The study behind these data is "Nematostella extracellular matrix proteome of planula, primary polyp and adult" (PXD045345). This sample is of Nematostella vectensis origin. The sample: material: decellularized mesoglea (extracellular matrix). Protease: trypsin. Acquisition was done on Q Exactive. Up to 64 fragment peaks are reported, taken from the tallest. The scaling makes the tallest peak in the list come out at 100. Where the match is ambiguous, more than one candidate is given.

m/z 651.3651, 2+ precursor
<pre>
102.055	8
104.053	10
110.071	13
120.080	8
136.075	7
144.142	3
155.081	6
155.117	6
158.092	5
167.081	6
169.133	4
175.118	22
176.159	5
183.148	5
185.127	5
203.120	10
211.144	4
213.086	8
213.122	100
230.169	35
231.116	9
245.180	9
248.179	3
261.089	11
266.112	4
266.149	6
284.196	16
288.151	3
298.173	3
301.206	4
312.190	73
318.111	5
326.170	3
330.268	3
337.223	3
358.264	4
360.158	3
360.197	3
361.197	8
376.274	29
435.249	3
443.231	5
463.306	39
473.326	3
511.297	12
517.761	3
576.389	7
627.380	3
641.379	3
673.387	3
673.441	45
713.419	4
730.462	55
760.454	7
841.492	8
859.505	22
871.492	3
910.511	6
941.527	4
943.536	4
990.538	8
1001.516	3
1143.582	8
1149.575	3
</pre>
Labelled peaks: 376.274 = y1; 463.306 = y2; 576.389 = y3; 673.441 = y4; 730.462 = y5; 859.505 = y6; 990.538 = y7; 213.122 = b2; 312.190 = b3; 443.231 = b4; 358.264 = y1-18; 841.492 = y6-18; 185.127 = a2; 284.196 = a3; 155.081 = internal GP; 183.148 = internal PL-28; 203.120 = internal VM-28; 211.144 = internal PL; 231.116 = internal VM; 261.089 = internal ME; 298.173 = internal PLS; 318.111 = internal MEG; 360.158 = internal VME; 102.055 = E immonium; 104.053 = M immonium; 230.169 = intact tag
Putative peptide: [Acetyl]-AVVMEGPLSK[TMT6plex] - fairly confident, 90%
Chemical formula: C55[13C]4H101N12[15N]O17S
Mass error: -8.2 ppm
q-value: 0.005
Protein match: Oxysterol-binding protein (NEMVEDRAFT_v1g213187, A7SJE8)
Observed mass: 1300.716 Da